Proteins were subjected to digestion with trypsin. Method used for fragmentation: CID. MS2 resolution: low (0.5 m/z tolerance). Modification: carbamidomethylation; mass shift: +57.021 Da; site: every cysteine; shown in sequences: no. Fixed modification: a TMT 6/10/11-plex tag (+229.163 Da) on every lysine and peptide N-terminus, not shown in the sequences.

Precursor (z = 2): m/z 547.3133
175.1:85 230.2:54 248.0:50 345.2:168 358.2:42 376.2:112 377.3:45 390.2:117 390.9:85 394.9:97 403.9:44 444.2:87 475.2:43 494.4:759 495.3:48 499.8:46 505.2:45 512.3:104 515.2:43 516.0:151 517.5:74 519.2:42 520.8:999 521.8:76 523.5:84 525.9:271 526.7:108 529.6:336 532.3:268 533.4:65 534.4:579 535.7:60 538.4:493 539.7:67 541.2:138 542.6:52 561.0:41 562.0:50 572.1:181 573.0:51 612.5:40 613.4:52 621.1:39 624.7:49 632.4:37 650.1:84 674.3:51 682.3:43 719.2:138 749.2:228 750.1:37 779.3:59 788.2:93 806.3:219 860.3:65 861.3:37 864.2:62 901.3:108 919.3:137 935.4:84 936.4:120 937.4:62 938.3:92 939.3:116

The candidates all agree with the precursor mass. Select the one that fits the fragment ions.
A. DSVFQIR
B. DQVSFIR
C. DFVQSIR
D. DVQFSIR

Candidate D: DVQFSIR.

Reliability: almost certain
Interpreted peaks: 175.1 -> y1; 345.2 -> b1; 358.2 -> y3-NH3; 444.2 -> b2; 505.2 -> y4-NH3; 538.4 -> precursor-H2O^2+; 572.1 -> b3; 573.0 -> b3 iso1; 650.1 -> y5; 719.2 -> b4; 749.2 -> y6; 750.1 -> y6 iso1; 788.2 -> b5-H2O; 806.3 -> b5; 901.3 -> b6-H2O; 919.3 -> b6